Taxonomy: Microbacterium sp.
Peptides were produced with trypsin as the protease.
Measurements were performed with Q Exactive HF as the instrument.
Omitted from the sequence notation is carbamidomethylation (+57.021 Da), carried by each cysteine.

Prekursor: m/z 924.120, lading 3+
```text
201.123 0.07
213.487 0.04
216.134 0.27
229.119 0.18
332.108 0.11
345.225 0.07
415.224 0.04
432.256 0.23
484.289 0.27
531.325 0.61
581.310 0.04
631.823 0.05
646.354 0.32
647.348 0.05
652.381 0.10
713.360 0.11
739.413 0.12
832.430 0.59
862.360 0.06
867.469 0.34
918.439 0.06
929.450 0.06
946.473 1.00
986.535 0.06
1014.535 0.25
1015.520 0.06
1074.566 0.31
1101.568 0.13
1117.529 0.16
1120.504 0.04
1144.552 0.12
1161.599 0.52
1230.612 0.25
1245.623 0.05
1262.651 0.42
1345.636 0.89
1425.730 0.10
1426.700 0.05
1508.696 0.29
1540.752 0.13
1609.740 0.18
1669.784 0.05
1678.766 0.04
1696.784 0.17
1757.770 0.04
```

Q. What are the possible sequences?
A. VEVRPASQFSEDYTSKNWDVSGLR [0.99]

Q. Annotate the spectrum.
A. {"y8": 946.473, "b12": 1345.636, "y5": 531.325, "y7": 832.430, "y10": 1161.599, "y11": 1262.651, "b8": 867.469, "y6": 646.354, "y9": 1074.566, "b13": 1508.696, "int(SK)": 216.134, "b4": 484.289, "b11": 1230.612, "b9": 1014.535, "y4": 432.256, "b14": 1609.740, "b2": 229.119, "b15": 1696.784, "y13": 1540.752, "b10": 1101.568, "b7": 739.413, "y12++": 713.360, "int(SED)": 332.108, "y12": 1425.730, "b6": 652.381, "y3": 345.225, "a2": 201.123, "y8-NH3": 929.450, "precursor-NH3+++": 918.439, "y11++": 631.823, "y11-NH3": 1245.623, "y14": 1669.784, "b19++": 1120.504, "y10++": 581.310, "y4-NH3": 415.224, "b15-H2O": 1678.766}

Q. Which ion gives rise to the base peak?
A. Ion: y8. m/z: 946.473. Corresponds to the last 8 residues (NWDVSGLR), charge 1+.

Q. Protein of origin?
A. ABC transporter family substrate-binding protein (NMQ05_07820, A0ACD4BA27, Microbacterium maritypicum), residues 438 to 461; the same sequence is also encoded elsewhere (other genes: 2).

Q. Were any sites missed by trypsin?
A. The peptide has 1, after K16.

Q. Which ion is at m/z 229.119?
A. You are looking at b2 at m/z 229.119, which corresponds to the first 2 residues (VE), charge 1+.